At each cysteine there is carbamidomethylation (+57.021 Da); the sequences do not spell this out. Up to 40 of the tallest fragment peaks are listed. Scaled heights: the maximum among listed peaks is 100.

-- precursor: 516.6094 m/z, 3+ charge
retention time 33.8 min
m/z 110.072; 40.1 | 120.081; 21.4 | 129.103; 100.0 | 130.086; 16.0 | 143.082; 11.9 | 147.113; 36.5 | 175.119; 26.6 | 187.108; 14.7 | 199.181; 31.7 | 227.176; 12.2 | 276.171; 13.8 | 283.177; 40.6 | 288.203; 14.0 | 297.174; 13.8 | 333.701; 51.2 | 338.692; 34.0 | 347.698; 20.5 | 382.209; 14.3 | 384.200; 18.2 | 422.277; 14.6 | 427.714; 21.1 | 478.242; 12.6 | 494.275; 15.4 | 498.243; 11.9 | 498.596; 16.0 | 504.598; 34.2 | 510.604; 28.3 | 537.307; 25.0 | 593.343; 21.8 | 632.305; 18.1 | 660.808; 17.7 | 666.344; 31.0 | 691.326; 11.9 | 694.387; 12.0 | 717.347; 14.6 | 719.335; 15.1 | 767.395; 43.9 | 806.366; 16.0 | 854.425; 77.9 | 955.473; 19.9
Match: HKLDVTSTEDFKK
Confidence: 0.99
Alternatives: -
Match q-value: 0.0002
Protein's organism: Pristionchus pacificus
Observed mass: 1546.806 Da
Order not fixed by the main ion series: H1-D4, F11-K12
Peak assignments:
m/z 147.113: y1+
m/z 422.277: y3+
m/z 537.307: y4+
m/z 666.344: y5+
m/z 767.395: y6+
m/z 384.200: y6++
m/z 854.425: y7+
m/z 427.714: y7++
m/z 955.473: y8+
m/z 478.242: y8++
m/z 494.275: b4+
m/z 593.343: b5+
m/z 297.174: b5++
m/z 694.387: b6+
m/z 347.698: b6++
m/z 129.103: y1-H2O+
m/z 130.086: y1-NH3+
m/z 338.692: b6-H2O++
m/z 382.209: b7-H2O++
m/z 510.604: parent-H2O+++
m/z 276.171: internal FK
m/z 110.072: imm H
m/z 120.081: imm F

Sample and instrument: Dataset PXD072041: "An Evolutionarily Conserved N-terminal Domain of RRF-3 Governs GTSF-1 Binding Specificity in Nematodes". Species listed for the study: Caenorhabditis briggsae and Pristionchus pacificus. The sample: material: whole animals (gravid adults); genotype: wild type; treatment: IgG control (rabbit IgG); time: adult; extract: immunoprecipitation. The proteins underwent trypsin digestion. Tandem mass spectra were obtained on Q Exactive Plus by means of HCD fragmentation.